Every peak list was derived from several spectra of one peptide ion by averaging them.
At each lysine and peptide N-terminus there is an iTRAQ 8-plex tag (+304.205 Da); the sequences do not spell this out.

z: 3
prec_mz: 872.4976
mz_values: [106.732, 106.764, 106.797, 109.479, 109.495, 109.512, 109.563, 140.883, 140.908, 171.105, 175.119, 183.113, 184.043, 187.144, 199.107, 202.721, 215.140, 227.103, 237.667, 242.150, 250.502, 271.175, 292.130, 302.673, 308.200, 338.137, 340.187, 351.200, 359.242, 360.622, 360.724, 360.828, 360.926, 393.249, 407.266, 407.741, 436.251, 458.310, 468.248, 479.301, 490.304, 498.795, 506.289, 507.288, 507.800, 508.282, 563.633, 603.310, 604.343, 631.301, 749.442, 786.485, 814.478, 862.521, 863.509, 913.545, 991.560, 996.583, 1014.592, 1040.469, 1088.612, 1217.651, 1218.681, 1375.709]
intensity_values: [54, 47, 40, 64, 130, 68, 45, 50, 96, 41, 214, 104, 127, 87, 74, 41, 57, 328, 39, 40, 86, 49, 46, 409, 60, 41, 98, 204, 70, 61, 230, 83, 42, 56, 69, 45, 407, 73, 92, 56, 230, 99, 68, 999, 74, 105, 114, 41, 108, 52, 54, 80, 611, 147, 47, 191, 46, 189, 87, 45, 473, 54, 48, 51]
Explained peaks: 175.119 [y1 +R] | 359.242 [y3 +AL] | 458.310 [y4 +V] | 749.442 [y6 +QY] | 862.521 [y7 +I] | 991.560 [y8 +E] | 1088.612 [y9 +P] | 1217.651 [y10 +E] | 1375.709 [y12 +SA] | 436.251 [b1 +M] | 507.288 [b2 +A] | 604.343 [b3 +P] | 814.478 [b5 +PL] | 913.545 [b6 +V] | 1014.592 [b7 +T] | 271.175 [y2-NH3] | 302.673 [y5-NH3^2] | 996.583 [b7-H2O] | 479.301 [a2] | 786.485 [a5] | 187.144 [int TL-CO] | 199.107 [int EP-CO] | 215.140 [int TL] | 227.103 [int EP] | 242.150 [int IQ] | 292.130 [int QY] | 308.200 [int PPL] | 340.187 [int PEI] | 407.266 [int PPLV] | 468.248 [int PEIQ] | 631.301 [int PEIQY] | 508.282 [b2 M+1]
Proposed peptide: MAPPLVTLLSAEPEIQYVALR
Conf.: almost certain
Mods: only the fixed ones
Elemental formula: C113[13C]7H199N28[15N]O33S
Calculated monoisotopic mass: 2614.4711 Da
Intensity explained: 68%

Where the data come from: Organism of origin: Arabidopsis thaliana. The method of fragmentation was HCD.